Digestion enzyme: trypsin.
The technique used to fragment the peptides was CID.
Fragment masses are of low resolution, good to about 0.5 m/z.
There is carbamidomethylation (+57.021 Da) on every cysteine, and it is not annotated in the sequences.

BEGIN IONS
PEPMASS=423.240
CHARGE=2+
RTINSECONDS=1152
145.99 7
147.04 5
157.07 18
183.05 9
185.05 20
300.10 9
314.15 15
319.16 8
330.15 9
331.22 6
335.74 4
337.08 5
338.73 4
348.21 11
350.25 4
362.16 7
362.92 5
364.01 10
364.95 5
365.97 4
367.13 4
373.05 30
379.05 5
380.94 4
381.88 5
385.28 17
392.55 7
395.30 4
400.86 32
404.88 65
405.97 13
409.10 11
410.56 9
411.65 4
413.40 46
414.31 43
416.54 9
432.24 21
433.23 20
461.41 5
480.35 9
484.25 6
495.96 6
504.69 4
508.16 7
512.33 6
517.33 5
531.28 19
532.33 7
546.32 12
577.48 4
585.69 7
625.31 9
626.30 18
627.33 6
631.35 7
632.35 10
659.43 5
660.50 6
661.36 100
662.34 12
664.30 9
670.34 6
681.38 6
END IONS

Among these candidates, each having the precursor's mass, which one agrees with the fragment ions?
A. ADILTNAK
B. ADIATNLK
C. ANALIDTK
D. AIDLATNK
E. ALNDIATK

The answer is AIDLATNK, option D. Matches among the b and y ions: 7 for A, 5 for B, 3 for C, 11 for D and 7 for E.

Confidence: confident
Explained peaks: 362.16 = y3 | 433.23 = y4 | 546.32 = y5 | 661.36 = y6 | 185.05 = b2 | 300.10 = b3 | 413.40 = b4 | 484.25 = b5 | 395.30 = b4-H2O | 681.38 = b7-H2O | 157.07 = a2 | 385.28 = a4 | 662.34 = y6 13C